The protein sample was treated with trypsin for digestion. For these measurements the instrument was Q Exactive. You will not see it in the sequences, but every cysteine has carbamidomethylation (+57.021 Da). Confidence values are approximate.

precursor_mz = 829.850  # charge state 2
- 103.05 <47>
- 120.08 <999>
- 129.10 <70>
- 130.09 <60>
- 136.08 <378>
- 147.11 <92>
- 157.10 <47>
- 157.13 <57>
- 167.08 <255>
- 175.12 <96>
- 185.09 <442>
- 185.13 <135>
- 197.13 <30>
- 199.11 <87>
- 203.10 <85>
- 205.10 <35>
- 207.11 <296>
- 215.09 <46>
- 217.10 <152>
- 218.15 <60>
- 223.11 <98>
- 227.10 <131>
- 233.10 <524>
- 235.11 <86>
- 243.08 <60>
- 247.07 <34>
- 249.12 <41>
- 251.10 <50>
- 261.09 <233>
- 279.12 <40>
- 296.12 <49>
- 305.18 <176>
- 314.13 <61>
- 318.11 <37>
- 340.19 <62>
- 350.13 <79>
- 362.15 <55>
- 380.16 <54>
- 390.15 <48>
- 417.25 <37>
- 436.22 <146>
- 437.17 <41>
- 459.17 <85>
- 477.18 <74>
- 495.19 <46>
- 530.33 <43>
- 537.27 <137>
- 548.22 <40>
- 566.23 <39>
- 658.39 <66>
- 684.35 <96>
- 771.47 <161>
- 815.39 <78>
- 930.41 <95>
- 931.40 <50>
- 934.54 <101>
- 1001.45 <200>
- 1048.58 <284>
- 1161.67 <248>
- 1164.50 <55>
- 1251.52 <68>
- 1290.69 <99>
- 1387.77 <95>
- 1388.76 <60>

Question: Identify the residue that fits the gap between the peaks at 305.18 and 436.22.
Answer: The residue matching the gap of 131.04 is methionine (M), residue mass 131.04.

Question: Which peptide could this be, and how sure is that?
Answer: EMFSYADMFTMSAK, 99%

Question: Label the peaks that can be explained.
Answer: 120.08 -> F immonium | 233.10 -> a2 | 136.08 -> Y immonium | 207.11 -> int(FS-CO) | 261.09 -> b2 | 1001.45 -> y9 | 305.18 -> y3 | 217.10 -> int(FS-H2O) | 436.22 -> y4 | 537.27 -> y5 | 684.35 -> y6 | 930.41 -> y8 | 147.11 -> y1 | 235.11 -> int(FS) | 350.13 -> int(YAD) | 815.39 -> y7 | 477.18 -> b4-H2O | 129.10 -> y1-H2O | 243.08 -> b2-H2O | 130.09 -> y1-NH3 | 218.15 -> y2 | 1164.50 -> y10 | 380.16 -> a3 | 390.15 -> b3-H2O | 495.19 -> b4 | 249.12 -> int(FT) | 437.17 -> int(SYAD) | 279.12 -> int(MF) | 318.11 -> int(ADM) | 247.07 -> int(DM)
Probable second peptide in the scan: IASPELNYLQLLER, charge 2, m/z 829.96; its peaks: 175.12 -> y1 | 185.13 -> b2 | 417.25 -> y3 | 530.33 -> y4 | 658.39 -> y5 | 771.47 -> y6 | 934.54 -> y7 | 1048.58 -> y8 | 1161.67 -> y9 | 1387.77 -> y11